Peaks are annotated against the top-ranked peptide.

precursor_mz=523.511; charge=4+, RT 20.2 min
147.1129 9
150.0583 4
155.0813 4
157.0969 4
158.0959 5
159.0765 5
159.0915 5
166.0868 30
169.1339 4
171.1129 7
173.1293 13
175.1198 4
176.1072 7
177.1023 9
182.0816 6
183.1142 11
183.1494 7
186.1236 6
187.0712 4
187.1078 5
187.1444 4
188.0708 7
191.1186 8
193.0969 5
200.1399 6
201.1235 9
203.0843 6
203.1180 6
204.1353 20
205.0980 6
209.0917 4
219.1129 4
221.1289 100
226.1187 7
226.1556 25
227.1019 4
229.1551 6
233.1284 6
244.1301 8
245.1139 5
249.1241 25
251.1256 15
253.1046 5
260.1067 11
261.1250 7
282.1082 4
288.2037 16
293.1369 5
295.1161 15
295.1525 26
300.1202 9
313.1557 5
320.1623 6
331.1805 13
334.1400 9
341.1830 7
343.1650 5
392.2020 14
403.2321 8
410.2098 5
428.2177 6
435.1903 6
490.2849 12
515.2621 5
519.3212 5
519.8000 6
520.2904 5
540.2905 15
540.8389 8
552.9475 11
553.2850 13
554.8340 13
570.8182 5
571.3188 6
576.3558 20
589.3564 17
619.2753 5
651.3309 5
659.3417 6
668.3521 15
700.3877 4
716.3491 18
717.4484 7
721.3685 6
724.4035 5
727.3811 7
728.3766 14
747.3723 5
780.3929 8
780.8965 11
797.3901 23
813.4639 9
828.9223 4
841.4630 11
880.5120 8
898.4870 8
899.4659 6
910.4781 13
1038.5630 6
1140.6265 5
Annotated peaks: {"288.20": "y2 +RL", "403.23": "y3 +D", "540.29": "y4 +H", "668.35": "y5 +Q", "797.39": "y6 +E", "910.48": "y7 +I", "1038.56": "y8 +K", "716.35": "y11++ +DYD", "780.39": "y12++ +K", "828.92": "y13++ +P", "552.95": "y13+++", "249.12": "b2 +TF", "320.16": "b3 +A", "435.19": "b4 +D", "651.33": "y5-NH3", "221.13": "a2", "334.14": "int. FAD", "341.18": "int. DPK", "619.28": "int. PKDYD", "747.37": "int. PKDYDK", "553.29": "y13+++ M+1", "780.90": "y12++ M+1"}
Proposed peptide: TFADPKDYDKIEQHDRL
Confidence: confident, 99%
PTMs: none
Elemental formula: C92H139N25O31
Matched intensity: 34%
Backbone bonds with an ion: 12 of 16
Species: Nitrospira moscoviensis
Observed mass: 2090.015 Da

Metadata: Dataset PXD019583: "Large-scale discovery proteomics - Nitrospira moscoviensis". The analysed material came from Nitrospira moscoviensis. Conditions of this sample: strain: M-1; genome: NZ_CP011801.1; material: cells; medium: NOB mineral salts medium with nitrite; setting: membrane bioreactor, steady state; extract: membrane protein fraction (DDM solubilised). The digestion used chymotrypsin. The instrument used was Q Exactive.